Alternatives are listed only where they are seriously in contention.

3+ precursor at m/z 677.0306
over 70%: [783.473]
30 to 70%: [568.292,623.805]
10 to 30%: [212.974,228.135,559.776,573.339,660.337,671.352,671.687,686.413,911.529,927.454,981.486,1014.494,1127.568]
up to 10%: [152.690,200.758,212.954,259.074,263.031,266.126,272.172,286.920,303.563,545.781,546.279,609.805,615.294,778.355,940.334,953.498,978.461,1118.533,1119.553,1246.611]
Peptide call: RPWQGQVEHQPLTTVPR (probable)
Mods: none
Molecular formula: C90H141N29O25
Theoretical neutral mass: 2028.0653 Da
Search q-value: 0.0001
Stretches of unproven order: R1-Q4, G5-E8, T13-V15, P16-R17
Peak identities: 228.135: y4-NH3^2+, 266.126: int(HQ), 272.172: y2, 559.776: b9^2+, 568.292: b4, 573.339: y5, 615.294: b10-NH3^2+, 623.805: b10^2+, 671.352: precursor-NH3^3+, 671.687: precursor-NH3^3+ isotope, 686.413: y6, 783.473: y7, 911.529: y8, 953.498: a8, 981.486: b8, 1118.533: b9, 1246.611: b10

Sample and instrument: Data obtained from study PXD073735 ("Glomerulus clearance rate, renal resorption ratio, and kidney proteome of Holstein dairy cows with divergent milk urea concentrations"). The sample was taken from Bos taurus. Experimental condition: strain: German Holstein; material: kidney cortex and medulla; medium: total mixed ration, 15% crude protein. Proteins were proteolysed with trypsin. Analysis was carried out on Q Exactive HF.